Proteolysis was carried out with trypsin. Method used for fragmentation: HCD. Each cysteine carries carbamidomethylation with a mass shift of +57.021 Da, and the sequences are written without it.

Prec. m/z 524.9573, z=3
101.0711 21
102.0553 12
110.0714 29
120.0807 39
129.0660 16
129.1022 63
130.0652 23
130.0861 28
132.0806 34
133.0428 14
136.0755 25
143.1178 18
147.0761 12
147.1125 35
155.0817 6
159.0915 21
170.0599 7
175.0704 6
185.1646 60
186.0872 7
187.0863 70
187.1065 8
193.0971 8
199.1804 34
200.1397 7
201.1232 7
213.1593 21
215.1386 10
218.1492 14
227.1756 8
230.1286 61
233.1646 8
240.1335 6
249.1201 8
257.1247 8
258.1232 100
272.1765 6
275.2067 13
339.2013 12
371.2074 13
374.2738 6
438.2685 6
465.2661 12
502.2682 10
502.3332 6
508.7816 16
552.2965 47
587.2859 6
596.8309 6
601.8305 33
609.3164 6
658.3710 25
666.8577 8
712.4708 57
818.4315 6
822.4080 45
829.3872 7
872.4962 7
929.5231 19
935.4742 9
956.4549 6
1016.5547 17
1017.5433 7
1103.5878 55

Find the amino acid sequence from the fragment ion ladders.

Precursor m/z 524.9573 at 3+ works out to 1571.850 Da neutral mass.

y ladder as read from the C-terminus, with water plus a proton (19.018) as the base:
y1 147.1125: +128.0947 = K
y2 275.2067: +128.0942 = K
y3 374.2738: +99.0671 = V
y4 502.3332: +128.0594 = Q
y6 712.4708: +210.1376 = maybe L/I + P; order not shown
y7 872.4962: +160.0254 = C(+57.02)
y8 929.5231: +57.0269 = G
y9 1016.5547: +87.0316 = S
y10 1103.5878: +87.0331 = S
Step from the final y ion to the whole peptide (MH+): 469.27 = a stretch that the mass alone does not identify

Beginning at a proton (1.007), read the b ions from the N-terminus:
b2 258.1232: +257.1159 = maybe A + W, or E + Q; order not shown
b3 371.2074: +113.0842 = L/I

Joining the ladders at b 371.2074 and y 1103.5878: 99.07 = V

Combined: [gap 257.1159]LVSSGC[gap 210.1376]QVKK. These steps give only the mass of each gap. Leu and Ile weigh the same, so both are written L.

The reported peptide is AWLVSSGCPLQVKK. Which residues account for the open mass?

- AW: calculated 257.116, observed 257.1159
- PL: calculated 210.137, observed 210.1376
The whole peptide comes to 1571.849 Da, against 1571.850 measured.

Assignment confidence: 99%
Explained peaks:
b2 258.12
y1-H2O 129.10
a2 230.13
int(LV-CO) 185.16
y6 712.47
y10 1103.59
y10^2+ 552.30
y1 147.11
y11^2+ 601.83
y1-NH3 130.09
y12^2+ 658.37
int(LV) 213.16
imm. W 159.09
imm. Q 101.07
y8 929.52
y9 1016.55
y9^2+ 508.78
imm. C(cam) 133.04
b3 371.21
y2 275.21
y8^2+ 465.27
int(PLQ) 339.20
int(SS-CO) 147.08
int(VS) 187.11
y7 872.50
y3 374.27
y4 502.33
int(PLQV) 438.27
int(SS) 175.07